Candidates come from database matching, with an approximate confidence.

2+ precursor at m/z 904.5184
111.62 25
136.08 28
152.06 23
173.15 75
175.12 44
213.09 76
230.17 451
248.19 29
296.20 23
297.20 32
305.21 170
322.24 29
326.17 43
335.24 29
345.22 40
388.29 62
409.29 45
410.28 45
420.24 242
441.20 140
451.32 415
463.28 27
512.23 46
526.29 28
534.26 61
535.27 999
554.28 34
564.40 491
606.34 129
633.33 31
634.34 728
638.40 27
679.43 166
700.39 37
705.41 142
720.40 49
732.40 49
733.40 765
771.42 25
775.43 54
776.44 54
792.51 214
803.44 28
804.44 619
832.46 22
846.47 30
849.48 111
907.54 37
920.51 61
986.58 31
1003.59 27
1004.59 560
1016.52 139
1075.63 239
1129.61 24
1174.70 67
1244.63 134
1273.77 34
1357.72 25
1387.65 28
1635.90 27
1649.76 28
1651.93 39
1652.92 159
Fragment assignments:
451.32,y1+
564.40,y2+
679.43,y3+
792.51,y4+
907.54,y5+
1004.59,y6+
1075.63,y7+
1174.70,y8+
1273.77,y9+
420.24,b1+
535.27,b2+
634.34,b3+
733.40,b4+
804.44,b5+
1016.52,b7+
1129.61,b8+
1244.63,b9+
1357.72,b10+
986.58,y6-H2O+
606.34,a3+
705.41,a4+
776.44,a5+
213.09,internal-PD
326.17,internal-PDL
441.20,internal-PDLD
554.28,internal-PDLDL
305.21,intact tag
Peptide candidates:
* [TMTpro]-DDVVAPDLDLK[TMTpro]	99%
PTMs: a TMTpro tag on the N-terminus and a TMTpro tag on K11
Molecular formula: C68[13C]14H136N14[15N]4O26
Calculated monoisotopic mass: 1807.0224 Da
Mass error: -0.1 ppm
Matched intensity: 77%
Bond coverage: 10 of 10
Measured neutral mass: 1807.022 Da

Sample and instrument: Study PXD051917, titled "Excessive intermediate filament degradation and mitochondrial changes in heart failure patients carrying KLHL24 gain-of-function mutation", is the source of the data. organism=Homo sapiens. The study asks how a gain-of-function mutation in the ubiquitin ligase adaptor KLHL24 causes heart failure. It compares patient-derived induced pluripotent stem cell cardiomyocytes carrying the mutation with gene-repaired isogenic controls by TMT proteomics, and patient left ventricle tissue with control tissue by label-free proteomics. Protein digestion was performed with trypsin. Precursors were fragmented using HCD; instrument: Orbitrap Exploris 480.